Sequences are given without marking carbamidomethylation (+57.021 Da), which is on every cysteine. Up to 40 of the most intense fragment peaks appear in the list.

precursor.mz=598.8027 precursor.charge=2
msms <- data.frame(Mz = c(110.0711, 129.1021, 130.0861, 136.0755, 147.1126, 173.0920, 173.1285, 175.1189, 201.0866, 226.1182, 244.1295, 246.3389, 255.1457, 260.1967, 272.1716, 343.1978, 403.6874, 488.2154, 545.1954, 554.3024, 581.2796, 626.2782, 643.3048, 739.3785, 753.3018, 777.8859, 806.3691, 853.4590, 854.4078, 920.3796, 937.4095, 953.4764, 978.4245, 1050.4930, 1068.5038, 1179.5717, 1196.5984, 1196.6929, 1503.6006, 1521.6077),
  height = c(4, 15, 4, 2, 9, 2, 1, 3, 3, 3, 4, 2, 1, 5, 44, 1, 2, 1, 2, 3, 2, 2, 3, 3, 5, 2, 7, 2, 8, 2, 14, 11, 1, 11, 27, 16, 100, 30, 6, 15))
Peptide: KDVDNAYMIK, probability 0.99
PTMs: none; Chemical formula: C52H85N13O17S; Theoretical neutral mass: 1195.5907 Da; Backbone bonds with an ion: 8 of 9; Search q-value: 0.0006; Protein match: Keratin, type II cytoskeletal 2 epidermal (KRT2, P35908); Species: Homo sapiens; Precursor neutral mass: 1195.591 Da
Ion assignments:
| m/z | ion |
|---|---|
| 129.1021 | y1-H2O |
| 130.0861 | y1-NH3 |
| 136.0755 | imm. Y |
| 147.1126 | y1 |
| 226.1182 | b2-H2O |
| 244.1295 | b2 |
| 260.1967 | y2 |
| 343.1978 | b3 |
| 403.6874 | b7++ |
| 554.3024 | y4 |
| 626.2782 | b6-NH3 |
| 643.3048 | b6 |
| 739.3785 | y6 |
| 806.3691 | b7 |
| 854.4078 | y7 |
| 920.3796 | b8-NH3 |
| 937.4095 | b8 |
| 953.4764 | y8 |
| 1050.4930 | b9 |
| 1068.5038 | y9 |
| 1196.5984 | precursor |

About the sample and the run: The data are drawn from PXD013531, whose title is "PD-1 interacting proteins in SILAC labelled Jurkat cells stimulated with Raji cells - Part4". Sample source (organism): Homo sapiens. Conditions of this sample: strain: Jurkat T cells with heavy-labelled Raji B cells; material: PD-1-OST affinity-purified complexes from cell lysate; extract: Strep-Tactin affinity purification. Proteins were cut into peptides with trypsin. The peptides were measured on Orbitrap Fusion Lumos. Multiply charged fragments may be listed at their singly charged m/z, since the data were charge-deconvoluted.